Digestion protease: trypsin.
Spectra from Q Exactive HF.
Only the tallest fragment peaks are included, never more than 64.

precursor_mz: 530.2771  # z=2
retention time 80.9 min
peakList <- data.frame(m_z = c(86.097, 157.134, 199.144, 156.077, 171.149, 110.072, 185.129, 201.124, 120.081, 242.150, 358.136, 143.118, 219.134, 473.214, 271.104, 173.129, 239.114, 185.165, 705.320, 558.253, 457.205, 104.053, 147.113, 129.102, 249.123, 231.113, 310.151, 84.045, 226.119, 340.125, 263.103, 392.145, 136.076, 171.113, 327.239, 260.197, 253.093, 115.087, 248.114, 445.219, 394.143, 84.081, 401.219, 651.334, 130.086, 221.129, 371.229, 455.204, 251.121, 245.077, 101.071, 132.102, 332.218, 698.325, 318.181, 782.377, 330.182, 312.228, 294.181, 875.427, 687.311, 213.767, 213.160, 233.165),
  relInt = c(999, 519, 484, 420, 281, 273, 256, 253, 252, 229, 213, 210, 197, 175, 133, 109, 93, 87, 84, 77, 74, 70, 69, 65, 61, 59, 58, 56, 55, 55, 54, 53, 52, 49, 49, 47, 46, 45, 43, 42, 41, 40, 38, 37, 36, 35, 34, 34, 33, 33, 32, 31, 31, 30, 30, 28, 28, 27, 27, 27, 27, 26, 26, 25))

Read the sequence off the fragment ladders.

Charge 2+ and m/z 530.2771 put the neutral mass of the precursor at 1058.540 Da.

Reading the y ions from the C-terminus, with water plus a proton (19.018) as the start:
y1 156.077: +137.059 = H
y2 271.104: +115.027 = D
y3 358.136: +87.032 = S
y4 457.205: +99.069 = V
y5 558.253: +101.048 = T
y6 705.320: +147.067 = F
y8 875.427: +170.107 = a gap, perhaps A + V, or G + L/I
Difference between MH+ and the last y ion: 184.12 = a gap, perhaps A + L/I

For the b series, read from the N-terminus and start from a proton (1.007):
b2 185.129: +184.122 = a gap, perhaps A + L/I
b3 242.150: +57.021 = G

b 242.150 plus y 705.320 differs from the neutral mass plus two protons by 113.08 = L/I

Combined: (184.122 Da)GLFTVSDH. These steps give only the mass of each gap. Any L could be I.

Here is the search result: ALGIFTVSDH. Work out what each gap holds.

The gap of 184.122 is AL, calculated 184.121.
Its calculated mass is 1058.540 Da, and the precursor gives 1058.540.

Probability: 99%
Fragment annotation:
- 86.097: L/I immonium
- 110.072: H immonium
- 120.081: F immonium
- 143.118: int LG-CO
- 156.077: y1
- 157.134: a2
- 171.113: int LG
- 173.129: int TV-CO
- 185.129: b2
- 201.124: int TV
- 221.129: int FT-CO
- 231.113: int FT-H2O
- 242.150: b3
- 249.123: int FT
- 253.093: y2-H2O
- 271.104: y2
- 318.181: int GIF
- 340.125: y3-H2O
- 358.136: y3
- 457.205: y4
- 558.253: y5
- 687.311: y6-H2O
- 705.320: y6
- 875.427: y8